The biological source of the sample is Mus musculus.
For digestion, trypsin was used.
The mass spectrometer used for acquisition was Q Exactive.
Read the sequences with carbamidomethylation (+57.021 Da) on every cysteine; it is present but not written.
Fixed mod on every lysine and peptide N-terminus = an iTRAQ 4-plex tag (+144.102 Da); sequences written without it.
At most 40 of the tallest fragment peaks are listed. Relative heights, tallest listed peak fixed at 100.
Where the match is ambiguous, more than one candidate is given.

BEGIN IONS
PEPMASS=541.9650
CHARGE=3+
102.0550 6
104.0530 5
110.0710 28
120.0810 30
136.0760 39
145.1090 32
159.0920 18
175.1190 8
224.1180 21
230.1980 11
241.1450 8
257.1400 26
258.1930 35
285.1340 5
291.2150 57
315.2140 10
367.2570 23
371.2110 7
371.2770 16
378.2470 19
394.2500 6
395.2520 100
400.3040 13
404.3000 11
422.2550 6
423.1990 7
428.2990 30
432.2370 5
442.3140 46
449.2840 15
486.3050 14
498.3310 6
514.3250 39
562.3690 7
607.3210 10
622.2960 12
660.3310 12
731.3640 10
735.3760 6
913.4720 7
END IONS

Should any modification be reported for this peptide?
No modifications to list.

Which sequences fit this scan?
TWPMAISMLASK (prob. 0.99)

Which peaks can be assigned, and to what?
- 291.2150: y(1)
- 378.2470: y(2)
- 449.2840: y(3)
- 562.3690: y(4)
- 432.2370: b(2)
- 660.3310: b(4)
- 731.3640: b(5)
- 913.4720: b(7)-H2O
- 104.0530: imm M
- 159.0920: imm W
- 145.1090: tag ion

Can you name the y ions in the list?
y1, y2, y3 and y4.

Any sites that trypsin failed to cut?
Count: 0.